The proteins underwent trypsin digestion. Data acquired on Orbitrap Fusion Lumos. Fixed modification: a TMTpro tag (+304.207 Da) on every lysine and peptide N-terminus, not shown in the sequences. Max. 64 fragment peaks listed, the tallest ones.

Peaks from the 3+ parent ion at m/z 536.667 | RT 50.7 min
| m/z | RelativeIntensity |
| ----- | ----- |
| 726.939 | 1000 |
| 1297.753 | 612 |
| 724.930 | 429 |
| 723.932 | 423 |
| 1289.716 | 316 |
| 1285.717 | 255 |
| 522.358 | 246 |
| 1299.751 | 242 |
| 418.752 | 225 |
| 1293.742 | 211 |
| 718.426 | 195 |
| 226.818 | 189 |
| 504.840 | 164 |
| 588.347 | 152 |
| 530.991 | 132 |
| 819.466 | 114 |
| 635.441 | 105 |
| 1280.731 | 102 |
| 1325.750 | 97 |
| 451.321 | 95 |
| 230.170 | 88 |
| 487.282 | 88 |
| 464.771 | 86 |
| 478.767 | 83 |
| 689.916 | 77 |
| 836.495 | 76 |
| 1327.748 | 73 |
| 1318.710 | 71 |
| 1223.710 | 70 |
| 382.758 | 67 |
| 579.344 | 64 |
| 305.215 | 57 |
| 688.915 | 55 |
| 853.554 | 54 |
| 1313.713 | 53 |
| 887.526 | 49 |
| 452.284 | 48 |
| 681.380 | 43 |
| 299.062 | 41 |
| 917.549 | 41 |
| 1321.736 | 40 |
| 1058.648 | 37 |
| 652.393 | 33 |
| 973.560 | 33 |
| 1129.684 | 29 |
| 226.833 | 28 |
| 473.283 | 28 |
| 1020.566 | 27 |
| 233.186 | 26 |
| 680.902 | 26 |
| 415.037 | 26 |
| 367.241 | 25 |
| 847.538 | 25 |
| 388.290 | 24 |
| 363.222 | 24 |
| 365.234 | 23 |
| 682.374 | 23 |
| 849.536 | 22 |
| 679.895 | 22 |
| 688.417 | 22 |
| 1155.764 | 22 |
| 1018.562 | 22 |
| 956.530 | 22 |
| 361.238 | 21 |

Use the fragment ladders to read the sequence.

The precursor, m/z 536.667 with charge state 3+, has neutral mass 1606.979 Da.

y ladder, read from the C-terminal end, beginning with water plus a proton (19.018):
y1 451.321: +432.303 = K(+304.21)
y2 522.358: +71.037 = A
y3 635.441: +113.083 = L/I
y5 887.526: +252.085 = a gap consistent with D + H
Interval from the last y ion to the full peptide (MH+): 720.46 = an unassigned stretch

b series, N-terminal residue first, counted from a proton (1.007):
b1 452.284: +451.277 = F with the terminal +304.21
b 836.495: +384.211 = an unassigned stretch
b 973.560: +137.065 = H
Last b ion to whole peptide (MH+, less water): 616.42 = an unassigned stretch

The complement of y 887.526 lies 269.18 from b 452.284: a gap consistent with L/I + R
The complement of y 887.526 lies 115.03 from b 836.495: D

Partial sequence: F(269.18 Da)DHLAK. Mass does not tell L from I, so L stands for either.

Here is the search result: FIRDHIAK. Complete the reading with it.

269.18 = IR (calculated 269.185)
The peptide's calculated mass is 1606.980 Da.

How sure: 0.99
Ion assignments: 522.358 y2 | 418.752 b4^2 | 530.991 precursor-17^3 | 819.466 b4-17 | 635.441 y3 | 451.321 y1 | 487.282 b5^2 | 478.767 b5-17^2 | 836.495 b4 | 579.344 b7^2 | 305.215 cleaved tag | 887.526 y5 | 452.284 b1 | 973.560 b5 | 956.530 b5-17 | 361.238 b3^2